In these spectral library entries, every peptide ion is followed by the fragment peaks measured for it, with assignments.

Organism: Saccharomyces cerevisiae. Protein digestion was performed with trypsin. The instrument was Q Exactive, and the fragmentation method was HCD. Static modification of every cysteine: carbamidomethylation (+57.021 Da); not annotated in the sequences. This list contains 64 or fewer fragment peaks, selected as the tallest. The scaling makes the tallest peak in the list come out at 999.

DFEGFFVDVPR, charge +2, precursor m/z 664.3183
BEGIN PEAKS
* 91.856 ... 140
* 101.071 ... 103
* 112.626 ... 22
* 116.229 ... 32
* 120.080 ... 289 imm F
* 128.106 ... 39
* 129.102 ... 145
* 130.065 ... 35
* 130.086 ... 26
* 136.075 ... 93
* 147.112 ... 59
* 154.573 ... 26
* 173.128 ... 999
* 175.086 ... 38
* 175.118 ... 36 y1
* 187.143 ... 25
* 189.335 ... 29
* 201.123 ... 251
* 202.081 ... 30
* 235.107 ... 417 a2
* 250.118 ... 172
* 255.144 ... 33 y2-NH3
* 258.142 ... 29
* 263.102 ... 128 b2
* 272.170 ... 138 y2
* 275.172 ... 43
* 278.114 ... 32
* 293.687 ... 27
* 315.165 ... 113
* 361.246 ... 84
* 371.240 ... 189 y3
* 382.392 ... 29
* 418.175 ... 28
* 425.182 ... 30
* 426.165 ... 34
* 442.268 ... 32
* 474.328 ... 98
* 486.267 ... 45 y4
* 540.207 ... 57
* 585.336 ... 52 y5
* 653.290 ... 39
* 702.432 ... 39
* 732.404 ... 204 y6
* 763.380 ... 30
* 798.434 ... 29
* 849.503 ... 121
* 936.483 ... 147 y8
* 1012.564 ... 32
* 1065.527 ... 91 y9
* 1126.603 ... 139
END PEAKS
Confidence in the match: 99%

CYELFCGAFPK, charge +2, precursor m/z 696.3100
BEGIN PEAKS
* 102.055 ... 56 imm E
* 110.071 ... 35
* 117.983 ... 33
* 120.080 ... 325 imm F
* 129.101 ... 234 y1-H2O
* 130.087 ... 130 y1-NH3
* 133.043 ... 220 a1
* 133.086 ... 57
* 136.076 ... 521 imm Y
* 143.117 ... 42
* 147.113 ... 227 y1
* 155.081 ... 69
* 163.481 ... 36
* 173.054 ... 45
* 175.120 ... 111
* 183.150 ... 53
* 185.165 ... 58
* 193.097 ... 143
* 199.143 ... 46
* 199.181 ... 146
* 200.139 ... 53
* 201.123 ... 34
* 201.147 ... 35
* 205.096 ... 74
* 213.158 ... 44
* 219.150 ... 45
* 226.154 ... 125 y2-H2O
* 227.177 ... 94
* 228.135 ... 35
* 233.091 ... 60
* 244.165 ... 627 y2
* 251.083 ... 66
* 256.085 ... 38
* 279.077 ... 250
* 284.088 ... 33
* 289.095 ... 175 CGA internal
* 293.114 ... 78 YE internal
* 296.106 ... 999 a2
* 302.098 ... 47
* 324.102 ... 270 b2
* 371.239 ... 75
* 382.757 ... 36
* 391.234 ... 164 y3
* 400.574 ... 32
* 408.163 ... 41
* 436.116 ... 44
* 436.168 ... 73
* 453.142 ... 422 b3
* 480.921 ... 41
* 498.231 ... 37
* 516.316 ... 49
* 519.288 ... 260 y5
* 678.295 ... 51
* 679.318 ... 171 y6
* 775.406 ... 136
* 826.393 ... 251 y7
* 827.385 ... 161
* 847.451 ... 40
* 856.414 ... 53
* 884.921 ... 57
* 888.503 ... 67
* 933.477 ... 44
* 939.457 ... 142 y8
* 1068.517 ... 151 y9
END PEAKS
Confidence in the match: 99%

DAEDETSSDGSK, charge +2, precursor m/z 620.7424
BEGIN PEAKS
* 91.853 ... 236
* 91.859 ... 245
* 102.055 ... 132 imm E
* 105.506 ... 101
* 129.102 ... 189 y1-H2O
* 147.112 ... 121 y1
* 159.076 ... 999 a2
* 175.118 ... 166
* 187.071 ... 666 b2
* 291.164 ... 232 y3
* 298.284 ... 95
* 316.111 ... 102 b3
* 441.987 ... 110
* 460.593 ... 108
* 493.219 ... 124 y5
* 580.255 ... 185 y6
* 581.248 ... 110
* 681.302 ... 219 y7
* 715.466 ... 130
* 753.161 ... 118
* 810.338 ... 191 y8
* 925.366 ... 558 y9
END PEAKS
Confidence in the match: 99%

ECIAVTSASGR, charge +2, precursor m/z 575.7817
BEGIN PEAKS
* 83.061 ... 70
* 84.045 ... 107 imm E-H2O
* 84.081 ... 319
* 86.096 ... 639 imm L/I
* 91.859 ... 56
* 101.071 ... 88
* 102.055 ... 109 a1
* 110.071 ... 999
* 120.081 ... 154
* 129.065 ... 119
* 129.102 ... 348
* 130.085 ... 67
* 136.076 ... 241
* 147.075 ... 37
* 147.113 ... 136
* 157.133 ... 98
* 159.077 ... 40
* 159.090 ... 141
* 175.118 ... 109 y1
* 185.129 ... 139
* 187.070 ... 38
* 215.140 ... 69
* 244.074 ... 81
* 251.102 ... 543
* 267.107 ... 80
* 270.105 ... 41
* 272.070 ... 168 b2-H2O
* 279.095 ... 209
* 290.082 ... 160 b2
* 312.154 ... 38
* 333.192 ... 120
* 357.160 ... 80
* 373.208 ... 40
* 385.154 ... 184 b3-H2O
* 416.292 ... 101
* 441.197 ... 86
* 456.187 ... 68 b4-H2O
* 477.240 ... 106 y5
* 511.256 ... 103 y10 2+
* 517.241 ... 39
* 519.244 ... 107
* 526.251 ... 312
* 526.743 ... 95
* 539.326 ... 164
* 557.299 ... 42
* 561.778 ... 136
* 562.286 ... 147
* 566.775 ... 125 p-H2O 2+
* 567.273 ... 160 p-NH3 2+
* 568.805 ... 69
* 578.293 ... 317 y6
* 659.379 ... 112
* 667.416 ... 131
* 677.354 ... 196 y7
* 748.401 ... 317 y8
* 774.409 ... 237
* 775.426 ... 53
* 785.394 ... 41
* 856.459 ... 127
* 861.489 ... 136 y9
* 873.481 ... 157
* 884.447 ... 106
* 985.495 ... 99
* 1013.495 ... 132
END PEAKS
Confidence in the match: 90%